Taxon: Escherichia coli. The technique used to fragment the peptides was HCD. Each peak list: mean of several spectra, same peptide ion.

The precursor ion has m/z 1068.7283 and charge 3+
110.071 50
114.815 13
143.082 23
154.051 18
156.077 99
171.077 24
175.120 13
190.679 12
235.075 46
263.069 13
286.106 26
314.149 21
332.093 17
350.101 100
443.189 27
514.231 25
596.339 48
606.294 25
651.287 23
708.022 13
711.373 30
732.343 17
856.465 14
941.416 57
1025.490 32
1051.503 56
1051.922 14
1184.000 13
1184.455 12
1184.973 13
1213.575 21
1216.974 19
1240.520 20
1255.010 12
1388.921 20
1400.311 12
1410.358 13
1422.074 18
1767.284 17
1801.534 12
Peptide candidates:
* SM(ox)DMTQPEGEHSAHEGM(ox)EGM(ox)DMSHAESAH: 25%
* SM(ox)DMTQPEGEHSAHEGMEGM(ox)DM(ox)SHAESAH: 20%
* SM(ox)DMTQPEGEHSAHEGM(ox)EGMDM(ox)SHAESAH: 15%
* SM(ox)DM(ox)TQPEGEHSAHEGMEGM(ox)DMSHAESAH: 10%
Assignments (best match): 156.077 = y1, 314.149 = y3, 443.189 = y4, 514.231 = y5, 651.287 = y6, 235.075 = b2, 350.101 = b3, 171.077 = b2-CH4SO, 286.106 = b3-CH4SO, 332.093 = b3-H2O, 110.071 = imm. H